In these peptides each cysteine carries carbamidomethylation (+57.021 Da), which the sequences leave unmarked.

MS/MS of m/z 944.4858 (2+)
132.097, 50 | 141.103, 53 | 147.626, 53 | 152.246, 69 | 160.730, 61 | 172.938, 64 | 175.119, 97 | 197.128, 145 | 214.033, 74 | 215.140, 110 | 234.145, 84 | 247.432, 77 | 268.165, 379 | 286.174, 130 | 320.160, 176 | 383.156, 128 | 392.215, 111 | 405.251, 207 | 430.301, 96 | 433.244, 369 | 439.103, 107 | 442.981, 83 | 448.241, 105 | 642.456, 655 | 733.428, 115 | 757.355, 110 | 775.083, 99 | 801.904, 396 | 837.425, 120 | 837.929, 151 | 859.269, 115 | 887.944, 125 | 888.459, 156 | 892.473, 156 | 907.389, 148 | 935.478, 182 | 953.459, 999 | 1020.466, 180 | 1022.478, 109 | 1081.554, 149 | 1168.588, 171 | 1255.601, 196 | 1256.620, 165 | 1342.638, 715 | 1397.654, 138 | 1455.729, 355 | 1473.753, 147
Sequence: ITAFLSSSKPYTEAASSK, 99%
PTMs: none; Elemental formula: C84H134N20O29; Calculated mass: 1886.9626 Da; Error: -2.9 ppm; Matched intensity: 61%; Source protein: Unhealthy ribosome biogenesis protein 2 homolog (URB2, Q14146); Species: Homo sapiens; Measured neutral mass: 1886.957 Da; Order not fixed by the main ion series: P10-A14, A15-S16, S17-K18
Peak annotations: y9+ at 953.459; y13+ at 1342.638; y15++ at 801.904; b3-H2O+ at 268.165; b4+ at 433.244; y14+ at 1455.729; a4+ at 405.251; y12+ at 1255.601; precursor-H2O++ at 935.478; int(TAF) at 320.160; y11+ at 1168.588; y16++ iso1 at 837.929; y10+ at 1081.554; b2-H2O+ at 197.128; b3+ at 286.174; y17++ at 887.944; y16++ at 837.425; y4+ at 392.215; b2+ at 215.140; y2+ at 234.145

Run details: The sample analysed here came from Homo sapiens. Experimental condition: run type: fraction series; strain: MHCC97H; material: cells; health: hepatocellular carcinoma; method: Q Exactive, data-dependent LC-MS/MS; fraction: fraction 15. Fragmentation used: HCD.